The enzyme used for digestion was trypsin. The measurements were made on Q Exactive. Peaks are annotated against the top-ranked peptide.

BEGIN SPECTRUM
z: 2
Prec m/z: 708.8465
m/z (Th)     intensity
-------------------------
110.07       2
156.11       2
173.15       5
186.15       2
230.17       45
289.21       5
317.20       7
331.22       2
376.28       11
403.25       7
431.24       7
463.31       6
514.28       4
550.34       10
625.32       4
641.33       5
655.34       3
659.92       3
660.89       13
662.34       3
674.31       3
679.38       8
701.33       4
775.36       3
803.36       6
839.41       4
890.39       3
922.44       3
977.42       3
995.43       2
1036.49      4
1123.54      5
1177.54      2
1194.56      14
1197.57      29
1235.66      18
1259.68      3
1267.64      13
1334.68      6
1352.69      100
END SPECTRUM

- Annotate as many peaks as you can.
  * 376.28 = y1
* 463.31 = y2
* 550.34 = y3
* 679.38 = y4
* 839.41 = y5
* 317.20 = b1
* 431.24 = b2
* 922.44 = y6-CH4SO
* 1036.49 = y7-CH4SO
* 514.28 = b3-CH4SO
* 674.31 = b4-CH4SO
* 803.36 = b5-CH4SO
* 890.39 = b6-CH4SO
* 977.42 = b7-CH4SO
* 289.21 = a1
* 403.25 = a2
* 230.17 = intact tag

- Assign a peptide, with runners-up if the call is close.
  [+229.1629]-SNM[+15.9949]C[+57.0215]ESSK[+229.1629] [confident]